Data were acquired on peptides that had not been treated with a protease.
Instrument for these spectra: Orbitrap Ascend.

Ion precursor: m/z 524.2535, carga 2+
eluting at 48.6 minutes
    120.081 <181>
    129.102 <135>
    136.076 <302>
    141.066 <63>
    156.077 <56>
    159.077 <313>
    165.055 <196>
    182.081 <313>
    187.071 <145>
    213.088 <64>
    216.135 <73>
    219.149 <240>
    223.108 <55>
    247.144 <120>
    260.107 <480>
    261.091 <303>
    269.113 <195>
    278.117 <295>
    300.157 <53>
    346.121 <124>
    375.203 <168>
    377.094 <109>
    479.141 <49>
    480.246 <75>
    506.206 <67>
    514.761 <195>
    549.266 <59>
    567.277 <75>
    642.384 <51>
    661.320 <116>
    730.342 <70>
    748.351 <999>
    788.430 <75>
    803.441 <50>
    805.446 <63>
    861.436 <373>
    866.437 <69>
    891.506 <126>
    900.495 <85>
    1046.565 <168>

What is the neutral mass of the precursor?
1046.492 Da = 2 × (m/z − 1.00728).

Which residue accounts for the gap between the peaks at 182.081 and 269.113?
For a gap of 87.032, the match is serine (S), with residue mass 87.032.

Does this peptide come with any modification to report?
No modification to report.

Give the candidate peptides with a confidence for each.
{"DAISKTYSY": "confident"}

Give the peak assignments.
* 136.076 = immonium Y
* 159.077 = a2+
* 182.081 = y1+
* 187.071 = b2+
* 216.135 = int(SK)
* 269.113 = y2+
* 300.157 = b3+
* 480.246 = int(SKTY)
* 661.320 = y5+
* 730.342 = y6-H2O+
* 748.351 = y6+
* 861.436 = y7+

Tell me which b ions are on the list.
b2 and b3.